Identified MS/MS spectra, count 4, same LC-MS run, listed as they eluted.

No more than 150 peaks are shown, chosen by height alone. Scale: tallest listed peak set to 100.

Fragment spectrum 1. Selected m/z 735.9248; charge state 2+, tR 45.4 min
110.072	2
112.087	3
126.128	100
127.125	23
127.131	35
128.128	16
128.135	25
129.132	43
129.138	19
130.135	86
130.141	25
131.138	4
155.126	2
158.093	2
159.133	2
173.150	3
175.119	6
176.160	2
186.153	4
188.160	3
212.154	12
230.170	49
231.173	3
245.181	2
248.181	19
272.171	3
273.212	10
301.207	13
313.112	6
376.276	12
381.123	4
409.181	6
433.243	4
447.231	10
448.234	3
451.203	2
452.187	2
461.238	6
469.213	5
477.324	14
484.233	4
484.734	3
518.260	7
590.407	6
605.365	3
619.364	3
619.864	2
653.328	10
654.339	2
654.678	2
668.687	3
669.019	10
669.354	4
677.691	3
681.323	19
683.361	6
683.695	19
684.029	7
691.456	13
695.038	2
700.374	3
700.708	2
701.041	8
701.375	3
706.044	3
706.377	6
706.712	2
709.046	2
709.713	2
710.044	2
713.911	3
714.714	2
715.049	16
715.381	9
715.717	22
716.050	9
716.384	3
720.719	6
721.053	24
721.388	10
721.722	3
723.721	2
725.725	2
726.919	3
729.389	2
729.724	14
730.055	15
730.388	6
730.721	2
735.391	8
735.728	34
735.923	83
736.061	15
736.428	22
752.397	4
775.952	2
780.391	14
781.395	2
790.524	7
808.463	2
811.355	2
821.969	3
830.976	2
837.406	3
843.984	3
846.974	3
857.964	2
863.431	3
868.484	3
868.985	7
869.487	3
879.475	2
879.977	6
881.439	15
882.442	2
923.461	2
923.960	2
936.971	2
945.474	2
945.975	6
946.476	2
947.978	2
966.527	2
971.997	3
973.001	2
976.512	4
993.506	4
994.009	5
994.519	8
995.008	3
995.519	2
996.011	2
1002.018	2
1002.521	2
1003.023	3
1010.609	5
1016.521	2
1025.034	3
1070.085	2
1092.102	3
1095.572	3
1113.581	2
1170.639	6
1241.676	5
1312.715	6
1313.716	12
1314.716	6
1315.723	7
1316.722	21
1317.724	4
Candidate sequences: {"[+229.1629]-AC[+57.0215]GYVTITK[+229.1629]": "very high, 99%"}
Theoretical neutral mass: 1469.8318 Da
Protein's organism: Synechococcus elongatus
Precursor neutral mass: 1469.835 Da
Order not fixed by the main ion series: none
Identified fragments: {"126.13": "reporter", "127.13": "reporter", "127.13": "reporter", "128.13": "reporter", "128.14": "reporter", "129.13": "reporter", "129.14": "reporter", "130.14": "reporter", "130.14": "reporter", "131.14": "reporter", "230.17": "cleaved tag", "231.17": "cleaved tag 13C", "273.21": "a1", "301.21": "b1", "376.28": "y1", "381.12": "int C[+57.0215]GY", "433.24": "a2", "461.24": "b2", "477.32": "y2", "518.26": "b3", "590.41": "y3", "653.33": "a4", "681.32": "b4", "691.46": "y4", "726.92": "precursor-H2O²⁺", "735.92": "precursor²⁺", "736.43": "precursor²⁺ 13C", "752.40": "a5", "780.39": "b5", "781.40": "b5 13C", "790.52": "y5", "863.43": "b6-H2O", "881.44": "b6", "882.44": "b6 13C", "966.53": "a7", "976.51": "b7-H2O", "994.52": "b7", "995.52": "b7 13C", "1010.61": "y7", "1095.57": "b8", "1170.64": "y8"}

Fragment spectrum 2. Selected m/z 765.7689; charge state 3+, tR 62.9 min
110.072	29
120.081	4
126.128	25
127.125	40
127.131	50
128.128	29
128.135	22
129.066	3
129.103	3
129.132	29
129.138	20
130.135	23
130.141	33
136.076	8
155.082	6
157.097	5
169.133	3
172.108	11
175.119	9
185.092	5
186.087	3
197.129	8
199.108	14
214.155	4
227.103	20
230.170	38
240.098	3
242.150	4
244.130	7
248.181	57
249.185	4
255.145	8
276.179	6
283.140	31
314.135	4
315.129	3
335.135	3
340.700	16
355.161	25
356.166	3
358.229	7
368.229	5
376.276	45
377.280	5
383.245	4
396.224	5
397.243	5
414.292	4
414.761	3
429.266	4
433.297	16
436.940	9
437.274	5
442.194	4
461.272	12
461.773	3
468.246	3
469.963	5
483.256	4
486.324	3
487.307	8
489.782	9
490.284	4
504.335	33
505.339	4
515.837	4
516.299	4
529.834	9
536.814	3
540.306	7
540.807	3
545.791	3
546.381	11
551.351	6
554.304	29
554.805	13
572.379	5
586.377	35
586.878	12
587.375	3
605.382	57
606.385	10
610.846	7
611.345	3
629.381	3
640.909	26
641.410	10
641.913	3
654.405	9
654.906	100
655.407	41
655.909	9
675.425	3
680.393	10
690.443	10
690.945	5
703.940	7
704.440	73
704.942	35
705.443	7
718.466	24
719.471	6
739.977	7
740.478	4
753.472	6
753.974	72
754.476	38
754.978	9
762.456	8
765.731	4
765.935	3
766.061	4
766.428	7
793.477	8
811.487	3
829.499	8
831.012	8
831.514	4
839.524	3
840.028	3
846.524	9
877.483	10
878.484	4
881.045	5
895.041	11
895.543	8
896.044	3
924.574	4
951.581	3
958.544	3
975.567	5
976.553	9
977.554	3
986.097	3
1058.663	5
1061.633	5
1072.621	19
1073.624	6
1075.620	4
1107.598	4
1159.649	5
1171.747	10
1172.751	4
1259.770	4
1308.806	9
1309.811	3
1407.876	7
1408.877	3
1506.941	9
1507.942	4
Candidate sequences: {"[+229.1629]-ALHEIQGEIVVDSELGK[+229.1629]": "very high, 99%"}
Theoretical neutral mass: 2294.2888 Da
Precursor neutral mass: 2294.285 Da
Order not fixed by the main ion series: A1-L2
Identified fragments: {"110.07": "imm H", "126.13": "reporter", "127.13": "reporter", "127.13": "reporter", "128.13": "reporter", "128.14": "reporter", "129.13": "reporter", "129.14": "reporter", "130.14": "reporter", "130.14": "reporter", "230.17": "cleaved tag", "276.18": "b3²⁺", "315.13": "int QGE", "340.70": "b4²⁺", "376.28": "y1", "377.28": "y1 13C", "397.24": "b5²⁺", "414.29": "b2", "433.30": "y2", "461.27": "b6²⁺", "461.77": "b6²⁺ 13C", "489.78": "b7²⁺", "490.28": "b7²⁺ 13C", "545.79": "b8-NH3²⁺", "546.38": "y3", "551.35": "b3", "554.30": "b8²⁺", "554.81": "b8²⁺ 13C", "610.85": "b9²⁺", "611.35": "b9²⁺ 13C", "675.43": "y4", "680.39": "b4", "762.46": "y5", "793.48": "b5", "877.48": "y6", "878.48": "y6 13C", "958.54": "y7-H2O", "976.55": "y7", "977.55": "y7 13C", "1075.62": "y8", "1107.60": "b8"}

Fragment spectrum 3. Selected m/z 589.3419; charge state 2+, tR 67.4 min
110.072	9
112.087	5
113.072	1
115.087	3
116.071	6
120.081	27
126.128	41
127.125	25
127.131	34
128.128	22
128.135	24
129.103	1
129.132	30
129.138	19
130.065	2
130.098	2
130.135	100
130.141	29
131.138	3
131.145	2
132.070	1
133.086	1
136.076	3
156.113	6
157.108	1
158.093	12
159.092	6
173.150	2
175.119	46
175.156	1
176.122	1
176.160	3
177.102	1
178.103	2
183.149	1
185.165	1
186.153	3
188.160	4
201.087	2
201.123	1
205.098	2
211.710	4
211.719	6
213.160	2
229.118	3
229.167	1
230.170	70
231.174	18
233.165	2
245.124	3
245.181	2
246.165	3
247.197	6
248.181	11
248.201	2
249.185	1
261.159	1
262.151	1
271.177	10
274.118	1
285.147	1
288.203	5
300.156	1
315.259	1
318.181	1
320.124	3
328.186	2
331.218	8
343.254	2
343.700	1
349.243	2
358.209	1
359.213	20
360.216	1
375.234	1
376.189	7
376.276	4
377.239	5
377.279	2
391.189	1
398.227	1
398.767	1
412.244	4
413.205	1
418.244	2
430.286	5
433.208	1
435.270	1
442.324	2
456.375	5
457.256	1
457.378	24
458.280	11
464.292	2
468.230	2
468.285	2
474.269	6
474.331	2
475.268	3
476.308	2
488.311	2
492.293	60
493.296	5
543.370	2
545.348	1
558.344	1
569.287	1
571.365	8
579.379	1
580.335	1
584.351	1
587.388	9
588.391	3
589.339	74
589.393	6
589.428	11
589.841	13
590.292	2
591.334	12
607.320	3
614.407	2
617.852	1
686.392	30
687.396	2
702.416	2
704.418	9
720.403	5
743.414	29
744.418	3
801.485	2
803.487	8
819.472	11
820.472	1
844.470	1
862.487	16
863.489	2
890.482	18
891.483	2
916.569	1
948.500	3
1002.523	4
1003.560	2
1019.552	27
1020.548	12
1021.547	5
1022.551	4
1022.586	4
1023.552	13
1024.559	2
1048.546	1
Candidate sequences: {"[+229.1629]-EVLDGFLR": "very high, 99%"}
Theoretical neutral mass: 1176.6706 Da
Protein's organism: Synechococcus elongatus
Precursor neutral mass: 1176.669 Da
Order not fixed by the main ion series: none
Identified fragments: {"112.09": "imm R-NH3", "120.08": "imm F", "126.13": "reporter", "127.13": "reporter", "127.13": "reporter", "128.13": "reporter", "128.14": "reporter", "129.13": "reporter", "129.14": "reporter", "130.14": "reporter", "130.14": "reporter", "131.14": "reporter", "131.15": "reporter", "157.11": "y1-H2O", "158.09": "y1-NH3", "175.12": "y1", "176.12": "y1 13C", "177.10": "int GF-CO", "185.17": "int VL-CO", "201.12": "int LD-CO", "205.10": "int GF", "213.16": "int VL", "229.12": "int LD", "230.17": "cleaved tag", "231.17": "cleaved tag 13C", "233.17": "int FL-CO", "261.16": "int FL", "271.18": "y2-NH3", "288.20": "y2", "318.18": "int GFL", "320.12": "int DGF", "328.19": "int VLD", "331.22": "a1", "359.21": "b1", "360.22": "b1 13C", "418.24": "y3-NH3", "430.29": "a2", "433.21": "int LDGF", "435.27": "y3", "458.28": "b2", "492.29": "y4", "493.30": "y4 13C", "543.37": "a3", "571.37": "b3", "580.34": "precursor-H2O²⁺", "589.34": "precursor²⁺", "589.84": "precursor²⁺ 13C", "607.32": "y5", "686.39": "b4", "687.40": "b4 13C", "720.40": "y6", "743.41": "b5", "744.42": "b5 13C", "819.47": "y7", "820.47": "y7 13C", "862.49": "a6", "863.49": "a6 13C", "890.48": "b6", "891.48": "b6 13C", "1003.56": "b7"}

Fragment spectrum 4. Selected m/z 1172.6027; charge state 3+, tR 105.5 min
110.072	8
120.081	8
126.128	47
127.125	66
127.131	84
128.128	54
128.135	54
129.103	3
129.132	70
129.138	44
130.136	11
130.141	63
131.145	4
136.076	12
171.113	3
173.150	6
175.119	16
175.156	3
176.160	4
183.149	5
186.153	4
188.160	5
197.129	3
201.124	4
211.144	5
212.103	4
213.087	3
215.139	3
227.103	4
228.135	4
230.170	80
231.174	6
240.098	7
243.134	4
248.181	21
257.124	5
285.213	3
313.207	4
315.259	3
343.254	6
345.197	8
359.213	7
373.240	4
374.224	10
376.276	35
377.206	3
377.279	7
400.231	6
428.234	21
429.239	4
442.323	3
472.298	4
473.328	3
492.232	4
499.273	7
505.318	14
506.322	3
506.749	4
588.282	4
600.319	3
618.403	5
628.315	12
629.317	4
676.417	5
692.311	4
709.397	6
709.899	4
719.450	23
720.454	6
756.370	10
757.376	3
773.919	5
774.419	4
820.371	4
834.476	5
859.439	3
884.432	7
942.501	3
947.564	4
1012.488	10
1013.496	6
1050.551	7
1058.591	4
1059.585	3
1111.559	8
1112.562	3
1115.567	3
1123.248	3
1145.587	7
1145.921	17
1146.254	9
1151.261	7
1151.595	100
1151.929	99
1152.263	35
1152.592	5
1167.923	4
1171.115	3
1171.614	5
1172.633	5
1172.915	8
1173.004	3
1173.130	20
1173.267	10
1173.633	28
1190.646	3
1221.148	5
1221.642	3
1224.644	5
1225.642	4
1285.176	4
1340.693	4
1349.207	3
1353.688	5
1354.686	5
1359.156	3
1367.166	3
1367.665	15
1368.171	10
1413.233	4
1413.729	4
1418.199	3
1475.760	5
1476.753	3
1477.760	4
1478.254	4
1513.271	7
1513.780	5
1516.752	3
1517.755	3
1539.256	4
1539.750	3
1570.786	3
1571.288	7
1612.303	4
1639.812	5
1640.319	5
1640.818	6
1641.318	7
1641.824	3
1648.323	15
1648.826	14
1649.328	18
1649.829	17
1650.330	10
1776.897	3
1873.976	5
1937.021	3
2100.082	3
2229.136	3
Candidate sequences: {"[+229.1629]-M[+15.9949]DAEQQQVLEYFIEEARENLDTIEK[+229.1629]": "high, 90%"}
Theoretical neutral mass: 3514.7543 Da
Precursor neutral mass: 3514.786 Da
Order not fixed by the main ion series: A3-E4, Q6-E14, A16-R17, E18-N19
Identified fragments: {"120.08": "imm F", "126.13": "reporter", "127.13": "reporter", "127.13": "reporter", "128.13": "reporter", "128.14": "reporter", "129.13": "reporter", "129.14": "reporter", "130.14": "reporter", "130.14": "reporter", "131.15": "reporter", "136.08": "imm Y", "230.17": "cleaved tag", "231.17": "cleaved tag 13C", "376.28": "y1", "377.21": "b1", "377.28": "y1 13C", "428.23": "b2-CH4SO", "429.24": "b2-CH4SO 13C", "492.23": "b2", "499.27": "b3-CH4SO", "505.32": "y2", "506.32": "y2 13C", "618.40": "y3", "628.32": "b4-CH4SO", "629.32": "b4-CH4SO 13C", "692.31": "b4", "709.40": "y10²⁺", "709.90": "y10²⁺ 13C", "719.45": "y4", "720.45": "y4 13C", "756.37": "b5-CH4SO", "757.38": "b5-CH4SO 13C", "773.92": "y11²⁺", "774.42": "y11²⁺ 13C", "820.37": "b5", "834.48": "y5", "884.43": "b6-CH4SO", "947.56": "y6", "1012.49": "b7-CH4SO", "1013.50": "b7-CH4SO 13C", "1111.56": "b8-CH4SO", "1112.56": "b8-CH4SO 13C", "1151.26": "precursor-CH4SO³⁺", "1190.65": "y8", "1224.64": "b9-CH4SO", "1225.64": "b9-CH4SO 13C", "1353.69": "b10-CH4SO", "1354.69": "b10-CH4SO 13C", "1516.75": "b11-CH4SO", "1517.76": "b11-CH4SO 13C", "1776.90": "b13-CH4SO"}

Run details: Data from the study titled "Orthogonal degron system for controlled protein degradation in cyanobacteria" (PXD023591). Organism(s): Synechococcus elongatus PCC 7942 = FACHB-805. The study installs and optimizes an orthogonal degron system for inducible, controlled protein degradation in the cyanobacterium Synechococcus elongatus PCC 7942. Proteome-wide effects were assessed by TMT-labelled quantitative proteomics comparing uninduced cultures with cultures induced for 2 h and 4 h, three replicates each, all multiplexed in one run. Recorded for this sample: strain: PCC 7942; method: TMT labelling, nanoLC-MS/MS Q Exactive HF-X, HCD DDA; mixed conditions: uninduced, 2 h induced, 4 h induced degron system (3 replicates each). Proteins were digested with trypsin.